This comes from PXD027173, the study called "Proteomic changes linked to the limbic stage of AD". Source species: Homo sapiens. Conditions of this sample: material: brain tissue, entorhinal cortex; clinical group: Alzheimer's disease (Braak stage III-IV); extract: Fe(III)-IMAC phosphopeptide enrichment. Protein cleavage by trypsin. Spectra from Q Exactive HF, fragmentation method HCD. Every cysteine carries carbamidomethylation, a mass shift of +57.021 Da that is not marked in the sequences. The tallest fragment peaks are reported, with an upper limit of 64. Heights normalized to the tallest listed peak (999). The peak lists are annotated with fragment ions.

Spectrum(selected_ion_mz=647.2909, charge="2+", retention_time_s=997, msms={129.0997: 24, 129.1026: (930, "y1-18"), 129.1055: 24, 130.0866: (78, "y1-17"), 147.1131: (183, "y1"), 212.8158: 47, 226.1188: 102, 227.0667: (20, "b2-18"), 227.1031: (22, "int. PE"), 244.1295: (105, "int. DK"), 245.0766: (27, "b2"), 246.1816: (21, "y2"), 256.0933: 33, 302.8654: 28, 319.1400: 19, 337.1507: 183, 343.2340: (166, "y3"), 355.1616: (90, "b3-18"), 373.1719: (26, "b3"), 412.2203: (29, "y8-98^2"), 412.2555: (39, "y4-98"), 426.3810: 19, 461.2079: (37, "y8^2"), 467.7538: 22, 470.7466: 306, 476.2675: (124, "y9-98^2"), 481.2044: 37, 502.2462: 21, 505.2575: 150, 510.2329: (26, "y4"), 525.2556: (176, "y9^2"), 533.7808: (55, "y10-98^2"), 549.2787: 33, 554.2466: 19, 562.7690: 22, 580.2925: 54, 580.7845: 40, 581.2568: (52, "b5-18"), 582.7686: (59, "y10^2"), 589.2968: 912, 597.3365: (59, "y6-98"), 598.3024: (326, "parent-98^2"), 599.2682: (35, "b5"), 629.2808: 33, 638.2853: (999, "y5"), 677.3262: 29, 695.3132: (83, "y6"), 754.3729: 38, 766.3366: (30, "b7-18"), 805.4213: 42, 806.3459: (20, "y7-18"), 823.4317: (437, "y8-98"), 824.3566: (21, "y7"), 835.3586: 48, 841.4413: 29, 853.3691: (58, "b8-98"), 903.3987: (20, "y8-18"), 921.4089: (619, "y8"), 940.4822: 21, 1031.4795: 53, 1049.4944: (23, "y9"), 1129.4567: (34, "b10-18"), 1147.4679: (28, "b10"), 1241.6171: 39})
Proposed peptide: EDKPEGQS[Phospho]PVK (0.99)
Modifications: phosphorylation on S8
Elemental formula: C51H85N14O23P
Explained intensity: 68%
Backbone bonds with an ion: 10 of 10
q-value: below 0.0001
Protein: (E3-independent) E2 ubiquitin-conjugating enzyme (UBE2O, Q9C0C9)
Residues: 889-899
Protein's organism: Homo sapiens
Neutral mass: 1292.567 Da
Order taken from the database: none